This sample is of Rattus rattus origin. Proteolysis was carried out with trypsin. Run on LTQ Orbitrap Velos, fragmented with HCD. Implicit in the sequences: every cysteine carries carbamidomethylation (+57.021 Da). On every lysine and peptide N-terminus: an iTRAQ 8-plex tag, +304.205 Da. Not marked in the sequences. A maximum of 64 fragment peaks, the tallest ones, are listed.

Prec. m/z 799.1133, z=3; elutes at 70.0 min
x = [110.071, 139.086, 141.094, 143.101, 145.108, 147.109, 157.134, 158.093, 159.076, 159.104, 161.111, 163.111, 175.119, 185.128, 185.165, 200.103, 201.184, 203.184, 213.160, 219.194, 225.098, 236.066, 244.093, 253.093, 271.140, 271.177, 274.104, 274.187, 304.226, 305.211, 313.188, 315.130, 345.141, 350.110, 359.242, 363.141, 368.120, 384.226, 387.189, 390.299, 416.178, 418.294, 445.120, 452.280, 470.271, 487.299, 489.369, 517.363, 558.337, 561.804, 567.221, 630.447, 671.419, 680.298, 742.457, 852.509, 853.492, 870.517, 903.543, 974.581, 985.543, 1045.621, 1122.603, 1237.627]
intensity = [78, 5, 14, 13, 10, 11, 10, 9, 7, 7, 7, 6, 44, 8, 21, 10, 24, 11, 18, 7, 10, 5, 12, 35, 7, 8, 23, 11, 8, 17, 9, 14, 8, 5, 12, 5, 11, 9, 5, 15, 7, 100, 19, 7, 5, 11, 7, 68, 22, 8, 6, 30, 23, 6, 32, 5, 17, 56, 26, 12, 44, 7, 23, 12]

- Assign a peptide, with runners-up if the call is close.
  IVITGDAALDHDQALAQAIR (99%)

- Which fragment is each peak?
  b1 418.294, imm H 110.071, b2 517.363, y8 870.517, y1 175.119, y9 985.543, internal-DH 253.093, y7 742.457, b3 630.447, b6 903.543, y10 1122.603, internal-TGD 274.104, y6 671.419, y5 558.337, internal-VI-CO 185.165, internal-VI 213.160, cleaved tag 305.211, y8-NH3 853.492, a1 390.299, internal-DQA 315.130, b7 974.581, internal-DQ 244.093, y11 1237.627, y3 359.242, internal-DHD 368.120, y4 487.299, internal-QA 200.103, internal-DH-CO 225.098, internal-AL-CO 157.134, internal-QAL 313.188, y1-NH3 158.093, internal-QALA 384.226, internal-AL 185.128, y2-NH3 271.177, y10^2 561.804, internal-TGDA 345.141, a2 489.369, internal-AQA 271.140, internal-TG 159.076, b8 1045.621, internal-ITGD 387.189, y4-NH3 470.271

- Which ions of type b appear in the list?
  b1, b2, b3, b6, b7 and b8.

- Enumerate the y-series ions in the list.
  y1, y3, y4, y5, y6, y7, y8, y9, y10 and y11.